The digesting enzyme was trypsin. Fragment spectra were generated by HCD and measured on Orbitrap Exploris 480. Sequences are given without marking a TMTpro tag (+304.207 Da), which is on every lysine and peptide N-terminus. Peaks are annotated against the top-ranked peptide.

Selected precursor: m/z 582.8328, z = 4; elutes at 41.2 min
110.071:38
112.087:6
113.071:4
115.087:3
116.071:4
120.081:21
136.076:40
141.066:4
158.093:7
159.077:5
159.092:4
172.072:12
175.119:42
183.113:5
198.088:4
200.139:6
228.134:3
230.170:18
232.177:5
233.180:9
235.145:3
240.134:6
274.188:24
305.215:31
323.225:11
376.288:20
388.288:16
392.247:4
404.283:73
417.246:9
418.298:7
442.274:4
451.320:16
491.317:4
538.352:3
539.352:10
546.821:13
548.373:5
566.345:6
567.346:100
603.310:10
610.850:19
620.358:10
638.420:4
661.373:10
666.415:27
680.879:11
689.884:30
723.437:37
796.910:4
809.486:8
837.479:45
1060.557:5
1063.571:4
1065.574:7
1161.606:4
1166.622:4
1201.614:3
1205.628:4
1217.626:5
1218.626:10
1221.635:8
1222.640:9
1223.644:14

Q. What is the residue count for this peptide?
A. Number of residues: 17.

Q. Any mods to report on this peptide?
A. No modifications to list.

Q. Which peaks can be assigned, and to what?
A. 175.12: y1, 417.25: y3, 603.31: y5, 546.82: y7++, 610.85: y9++, 661.37: y10++, 689.88: y11++, 404.28: b1, 567.35: b2, 666.42: b3, 723.44: b4, 837.48: b5, 158.09: y1-NH3, 680.88: y11-H2O++, 376.29: a1, 539.35: a2, 638.42: a3, 809.49: a5, 141.07: internal GT-H2O, 159.08: internal GT, 172.07: internal GN, 200.14: internal NL-CO, 228.13: internal NL, 112.09: imm. R-NH3, 136.08: imm. Y, 305.22: intact tag

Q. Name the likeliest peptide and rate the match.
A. VYVGNLGTGAGKGELER
Confidence in the match: near certain

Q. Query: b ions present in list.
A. b1, b2, b3, b4 and b5.

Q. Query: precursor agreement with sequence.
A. The deviation from the calculated m/z of 582.8346 is -3.2 ppm.

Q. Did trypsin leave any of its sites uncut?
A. The sequence shows 1: after K12.